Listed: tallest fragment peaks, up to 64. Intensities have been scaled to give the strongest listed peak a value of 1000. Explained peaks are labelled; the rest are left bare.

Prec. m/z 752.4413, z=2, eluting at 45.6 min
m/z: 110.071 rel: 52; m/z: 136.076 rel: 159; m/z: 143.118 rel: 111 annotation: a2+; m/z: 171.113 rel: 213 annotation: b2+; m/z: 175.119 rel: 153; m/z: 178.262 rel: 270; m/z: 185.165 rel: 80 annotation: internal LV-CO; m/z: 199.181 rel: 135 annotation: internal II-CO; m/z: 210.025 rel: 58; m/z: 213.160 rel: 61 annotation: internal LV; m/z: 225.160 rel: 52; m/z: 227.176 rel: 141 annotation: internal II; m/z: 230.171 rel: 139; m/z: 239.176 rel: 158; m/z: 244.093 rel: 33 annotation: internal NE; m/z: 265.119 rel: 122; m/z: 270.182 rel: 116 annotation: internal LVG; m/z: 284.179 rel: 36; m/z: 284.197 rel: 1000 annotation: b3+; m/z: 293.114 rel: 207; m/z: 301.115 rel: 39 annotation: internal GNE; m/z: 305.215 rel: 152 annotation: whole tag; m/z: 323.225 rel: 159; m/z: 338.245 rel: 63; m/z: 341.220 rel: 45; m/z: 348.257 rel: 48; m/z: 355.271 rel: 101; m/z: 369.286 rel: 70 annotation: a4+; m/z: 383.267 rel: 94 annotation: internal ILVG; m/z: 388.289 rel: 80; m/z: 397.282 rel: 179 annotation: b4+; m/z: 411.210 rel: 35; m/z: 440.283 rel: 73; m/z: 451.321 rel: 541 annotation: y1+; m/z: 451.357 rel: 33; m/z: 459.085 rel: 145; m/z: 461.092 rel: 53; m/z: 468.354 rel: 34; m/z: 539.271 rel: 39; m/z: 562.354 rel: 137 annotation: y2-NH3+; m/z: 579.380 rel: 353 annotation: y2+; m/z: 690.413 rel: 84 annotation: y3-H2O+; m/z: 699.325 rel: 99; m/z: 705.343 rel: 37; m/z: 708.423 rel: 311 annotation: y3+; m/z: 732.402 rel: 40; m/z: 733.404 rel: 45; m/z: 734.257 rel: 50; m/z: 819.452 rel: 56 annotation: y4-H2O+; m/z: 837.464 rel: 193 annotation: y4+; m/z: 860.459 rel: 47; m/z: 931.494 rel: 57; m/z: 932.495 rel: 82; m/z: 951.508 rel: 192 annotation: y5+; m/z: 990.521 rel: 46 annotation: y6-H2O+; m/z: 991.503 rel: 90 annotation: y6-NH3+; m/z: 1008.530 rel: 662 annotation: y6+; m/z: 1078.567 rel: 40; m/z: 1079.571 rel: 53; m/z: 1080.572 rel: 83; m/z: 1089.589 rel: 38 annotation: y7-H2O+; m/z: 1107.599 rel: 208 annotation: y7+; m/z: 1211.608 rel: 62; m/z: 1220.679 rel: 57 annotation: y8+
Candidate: GIILVGNEEQK[TMTpro] - 99%
PTMs: a TMTpro tag on K11
Bonds covered: 9 of 10
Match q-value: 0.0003
Protein's organism: Mus musculus

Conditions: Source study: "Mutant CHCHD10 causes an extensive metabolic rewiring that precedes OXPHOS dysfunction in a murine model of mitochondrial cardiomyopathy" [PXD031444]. Organism(s): Mus musculus. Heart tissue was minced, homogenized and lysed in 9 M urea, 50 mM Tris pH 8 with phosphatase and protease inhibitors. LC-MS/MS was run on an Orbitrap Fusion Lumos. Experimental condition: material: heart. For digestion, trypsin was used. Mass spectrometer: Orbitrap Fusion Lumos. Fragmentation method: HCD.